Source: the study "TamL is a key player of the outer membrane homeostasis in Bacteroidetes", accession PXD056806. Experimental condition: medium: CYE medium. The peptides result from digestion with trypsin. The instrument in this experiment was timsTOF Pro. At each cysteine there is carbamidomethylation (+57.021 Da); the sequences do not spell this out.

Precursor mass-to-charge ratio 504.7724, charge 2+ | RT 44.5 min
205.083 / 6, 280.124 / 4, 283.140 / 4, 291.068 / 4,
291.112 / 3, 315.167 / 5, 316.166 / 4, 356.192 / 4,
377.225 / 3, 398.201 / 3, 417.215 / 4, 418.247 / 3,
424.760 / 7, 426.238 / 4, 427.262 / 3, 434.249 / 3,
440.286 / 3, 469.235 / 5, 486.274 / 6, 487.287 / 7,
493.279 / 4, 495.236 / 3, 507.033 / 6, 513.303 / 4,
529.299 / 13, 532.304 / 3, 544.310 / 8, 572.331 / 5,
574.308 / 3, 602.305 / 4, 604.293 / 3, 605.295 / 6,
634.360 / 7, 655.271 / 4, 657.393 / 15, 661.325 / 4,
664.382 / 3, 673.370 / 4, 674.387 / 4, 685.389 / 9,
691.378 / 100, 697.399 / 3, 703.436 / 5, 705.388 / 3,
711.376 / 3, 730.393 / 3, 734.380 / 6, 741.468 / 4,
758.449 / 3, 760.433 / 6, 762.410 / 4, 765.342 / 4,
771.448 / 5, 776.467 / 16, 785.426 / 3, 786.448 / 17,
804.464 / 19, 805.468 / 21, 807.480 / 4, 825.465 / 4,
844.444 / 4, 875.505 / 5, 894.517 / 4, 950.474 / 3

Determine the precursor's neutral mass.
1007.530 Da, the result of (m/z minus 1.00728) times 2.

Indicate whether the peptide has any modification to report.
None.

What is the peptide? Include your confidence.
1) FKTSGLGIAD [98%]

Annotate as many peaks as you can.
y2 205.083
b3 377.225
b6 634.360
b7 691.378
b8 804.464
b9 875.505
y9-17 844.444
b7-18 673.370
b8-18 786.448
a8 776.467
internal-SGLG 315.167

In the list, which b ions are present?
b3, b6, b7, b8 and b9.

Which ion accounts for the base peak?
mz=691.378; ion=b7; description=the first 7 residues (FKTSGLG), charge 1+

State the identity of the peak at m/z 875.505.
The peak at m/z 875.505 is assigned to b9, which represents the first 9 residues (FKTSGLGIA), charge 1+.